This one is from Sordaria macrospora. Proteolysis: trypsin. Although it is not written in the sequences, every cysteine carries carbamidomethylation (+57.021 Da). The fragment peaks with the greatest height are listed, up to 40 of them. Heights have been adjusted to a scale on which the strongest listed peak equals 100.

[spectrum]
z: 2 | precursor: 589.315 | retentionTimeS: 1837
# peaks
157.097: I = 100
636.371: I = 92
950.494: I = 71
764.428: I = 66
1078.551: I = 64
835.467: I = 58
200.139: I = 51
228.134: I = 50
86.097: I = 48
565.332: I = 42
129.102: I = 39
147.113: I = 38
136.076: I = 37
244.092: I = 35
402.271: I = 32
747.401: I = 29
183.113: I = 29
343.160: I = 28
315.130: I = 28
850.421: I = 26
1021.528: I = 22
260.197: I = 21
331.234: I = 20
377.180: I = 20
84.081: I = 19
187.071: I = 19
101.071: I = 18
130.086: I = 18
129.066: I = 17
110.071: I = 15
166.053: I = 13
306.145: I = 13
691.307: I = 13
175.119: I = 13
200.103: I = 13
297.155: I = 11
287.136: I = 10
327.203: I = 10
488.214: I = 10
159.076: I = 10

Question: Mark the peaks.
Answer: y_1 = 147.113 | y_2 = 260.197 | y_3 = 331.234 | y_4 = 402.271 | y_5 = 565.332 | y_6 = 636.371 | y_7 = 764.428 | y_8 = 835.467 | y_9 = 950.494 | y_10 = 1021.528 | y_11 = 1078.551 | b_2 = 157.097 | b_3 = 228.134 | b_4 = 343.160 | y_1-17 = 130.086 | y_7-17 = 747.401 | a_2 = 129.102 | a_3 = 200.139 | int(GA) = 129.066 | int(AD-28) = 159.076 | int(AD) = 187.071 | int(AQ) = 200.103 | int(GAD) = 244.092 | int(AYA) = 306.145 | int(DAQ) = 315.130 | int(AYAA) = 377.180 | imm. K-17 = 84.081 | imm. L/I = 86.097 | imm. Q = 101.071 | imm. Y = 136.076

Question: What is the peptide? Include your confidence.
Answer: VGADAQAYAAIK (99%)

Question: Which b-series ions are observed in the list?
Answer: b2, b3 and b4.

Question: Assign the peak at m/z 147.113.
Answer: Identity of m/z 147.113: y_1 - the last residue (K), charge 1+.